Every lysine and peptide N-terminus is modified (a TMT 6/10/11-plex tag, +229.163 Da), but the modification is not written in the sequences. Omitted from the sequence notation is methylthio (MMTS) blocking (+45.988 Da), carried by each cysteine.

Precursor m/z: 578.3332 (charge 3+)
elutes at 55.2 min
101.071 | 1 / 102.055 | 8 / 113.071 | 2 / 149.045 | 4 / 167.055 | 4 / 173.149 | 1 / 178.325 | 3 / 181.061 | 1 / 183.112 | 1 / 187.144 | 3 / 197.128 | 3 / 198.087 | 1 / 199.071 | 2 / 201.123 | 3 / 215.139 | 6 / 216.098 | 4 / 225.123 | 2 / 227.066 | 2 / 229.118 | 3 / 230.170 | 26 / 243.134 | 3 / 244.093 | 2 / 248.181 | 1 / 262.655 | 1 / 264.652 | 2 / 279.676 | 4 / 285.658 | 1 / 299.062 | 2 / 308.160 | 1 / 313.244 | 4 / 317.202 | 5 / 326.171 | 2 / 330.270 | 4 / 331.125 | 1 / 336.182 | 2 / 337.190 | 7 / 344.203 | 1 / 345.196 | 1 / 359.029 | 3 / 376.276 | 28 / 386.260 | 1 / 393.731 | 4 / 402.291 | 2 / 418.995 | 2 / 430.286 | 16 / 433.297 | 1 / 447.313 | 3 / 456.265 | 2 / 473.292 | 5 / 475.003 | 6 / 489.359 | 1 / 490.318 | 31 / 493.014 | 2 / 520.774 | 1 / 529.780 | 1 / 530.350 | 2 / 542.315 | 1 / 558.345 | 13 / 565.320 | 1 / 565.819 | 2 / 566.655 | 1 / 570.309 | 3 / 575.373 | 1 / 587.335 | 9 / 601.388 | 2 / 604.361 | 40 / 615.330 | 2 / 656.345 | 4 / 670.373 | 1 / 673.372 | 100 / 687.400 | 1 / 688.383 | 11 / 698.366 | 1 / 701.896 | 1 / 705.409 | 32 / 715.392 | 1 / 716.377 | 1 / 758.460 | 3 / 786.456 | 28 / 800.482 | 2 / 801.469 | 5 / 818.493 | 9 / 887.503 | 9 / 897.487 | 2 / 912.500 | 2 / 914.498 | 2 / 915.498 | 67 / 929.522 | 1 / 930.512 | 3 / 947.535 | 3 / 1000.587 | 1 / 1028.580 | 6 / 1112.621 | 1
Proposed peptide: SLQDLQ[Deamidated]LTNNK
Confidence: 0.99
Could also be: none found
PTMs: deamidation on Q6 | Molecular formula: C69[13C]8H131N17[15N]2O25 | Monoisotopic mass: 1731.9773 Da | Error: +0.3 ppm | Explained intensity: 81% | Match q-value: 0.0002 | Species: Mus musculus | Neutral mass: 1731.978 Da
Peak assignments: 376.276 -> y1, 490.318 -> y2, 604.361 -> y3, 705.409 -> y4, 818.493 -> y5, 947.535 -> y6, 317.202 -> b1, 430.286 -> b2, 558.345 -> b3, 673.372 -> b4, 786.456 -> b5, 915.498 -> b6, 1028.580 -> b7, 473.292 -> y2-NH3, 587.335 -> y3-NH3, 687.400 -> y4-H2O, 688.383 -> y4-NH3, 344.203 -> y4-H2O^2+, 800.482 -> y5-H2O, 801.469 -> y5-NH3, 929.522 -> y6-H2O, 930.512 -> y6-NH3, 656.345 -> b4-NH3, 897.487 -> b6-H2O, 402.291 -> a2, 530.350 -> a3, 758.460 -> a5, 887.503 -> a6, 1000.587 -> a7, 187.144 -> int. LT-CO, 197.128 -> int. LT-H2O, 198.087 -> int. TN-H2O, 201.123 -> int. DL-CO, 215.139 -> int. LT, 216.098 -> int. TN, 229.118 -> int. DL, 243.134 -> int. LQ[Deamidated], 244.093 -> int. QD, 101.071 -> Imm-Q, 230.170 -> cleaved tag

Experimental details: Sample from Mus musculus. The sample: strain: C57BL/6J; material: quadriceps muscle; extract: TiO2 phosphopeptide enrichment (acetyl-lysine flow-through); sex: female; mixed groups: young, aged, aged + Corylin, pooled reference. The peptides result from digestion with trypsin. Spectra from Orbitrap Fusion Lumos.